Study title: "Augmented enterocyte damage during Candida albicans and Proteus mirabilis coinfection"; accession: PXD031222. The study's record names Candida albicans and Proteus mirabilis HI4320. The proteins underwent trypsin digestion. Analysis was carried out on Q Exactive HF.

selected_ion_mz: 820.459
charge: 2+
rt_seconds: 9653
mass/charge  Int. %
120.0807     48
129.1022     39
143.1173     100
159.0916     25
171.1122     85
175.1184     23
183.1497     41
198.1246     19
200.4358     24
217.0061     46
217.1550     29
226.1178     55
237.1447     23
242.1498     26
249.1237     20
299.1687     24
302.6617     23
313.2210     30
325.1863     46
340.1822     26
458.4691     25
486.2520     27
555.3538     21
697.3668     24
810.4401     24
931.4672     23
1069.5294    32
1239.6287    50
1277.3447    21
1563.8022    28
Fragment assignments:
217.1550: y2
226.1178: b2-H2O
242.1498: int AGL
299.1687: int AGLG
325.1863: int PQV
340.1822: int ELP
486.2520: b4
810.4401: b7
1069.5294: b10
1239.6287: b12
Sequence: KDELPQVMAGLGIAVV
Chance of being right: 0.90
Modified residues: none
Formula: C73H126N18O22S
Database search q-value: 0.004
Protein: Small ribosomal subunit protein uS8 (rpsH, B4F1J8)
Residues: 89-104
Precursor neutral mass: 1638.903 Da
Peptide ends: one end was not made by the enzyme